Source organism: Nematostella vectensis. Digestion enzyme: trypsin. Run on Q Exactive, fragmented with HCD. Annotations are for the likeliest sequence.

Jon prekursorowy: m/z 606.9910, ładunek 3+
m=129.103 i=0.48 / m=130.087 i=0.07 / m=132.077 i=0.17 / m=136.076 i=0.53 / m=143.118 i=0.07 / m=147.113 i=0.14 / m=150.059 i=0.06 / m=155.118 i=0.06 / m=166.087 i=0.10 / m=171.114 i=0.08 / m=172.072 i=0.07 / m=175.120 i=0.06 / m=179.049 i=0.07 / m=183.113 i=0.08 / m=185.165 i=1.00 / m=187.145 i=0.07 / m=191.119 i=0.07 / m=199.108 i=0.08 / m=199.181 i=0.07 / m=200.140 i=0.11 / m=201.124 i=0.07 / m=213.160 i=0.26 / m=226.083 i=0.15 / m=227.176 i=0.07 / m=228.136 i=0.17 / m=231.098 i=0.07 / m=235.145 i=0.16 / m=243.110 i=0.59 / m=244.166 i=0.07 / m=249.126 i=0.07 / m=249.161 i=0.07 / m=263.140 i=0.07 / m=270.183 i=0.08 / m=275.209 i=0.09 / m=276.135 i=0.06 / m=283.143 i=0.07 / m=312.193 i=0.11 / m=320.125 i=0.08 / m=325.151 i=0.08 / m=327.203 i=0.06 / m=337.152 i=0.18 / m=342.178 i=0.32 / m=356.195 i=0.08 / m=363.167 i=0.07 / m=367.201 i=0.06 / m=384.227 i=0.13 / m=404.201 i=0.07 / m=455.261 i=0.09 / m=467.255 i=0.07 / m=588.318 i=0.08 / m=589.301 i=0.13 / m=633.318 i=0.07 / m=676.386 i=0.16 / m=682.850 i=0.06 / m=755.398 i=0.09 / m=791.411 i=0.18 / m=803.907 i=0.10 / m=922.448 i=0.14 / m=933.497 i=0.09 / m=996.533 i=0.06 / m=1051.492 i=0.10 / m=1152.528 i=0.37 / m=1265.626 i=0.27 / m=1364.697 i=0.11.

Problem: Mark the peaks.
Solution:
129.103 → y1-H2O
130.087 → y1-NH3
147.113 → y1
185.165 → a2
213.160 → b2
275.209 → y2
327.203 → b3
342.178 → int(NQV)
356.195 → int(INQ)
455.261 → b4
633.318 → y11(2+)
676.386 → y6
682.850 → y12(2+)
791.411 → y7
803.907 → y14(2+)
922.448 → y8
1051.492 → y9
1265.626 → y11
1364.697 → y12

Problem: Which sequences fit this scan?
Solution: VINQVLTEMDGMNVKK (prob. 99%)

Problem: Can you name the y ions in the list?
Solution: y1, y2, y6, y7, y8, y9, y11, y12 and y14.

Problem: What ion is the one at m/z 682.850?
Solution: Ion y12(2+) is the peak at m/z 682.850: the last 12 residues (VLTEMDGMNVKK), charge 2+.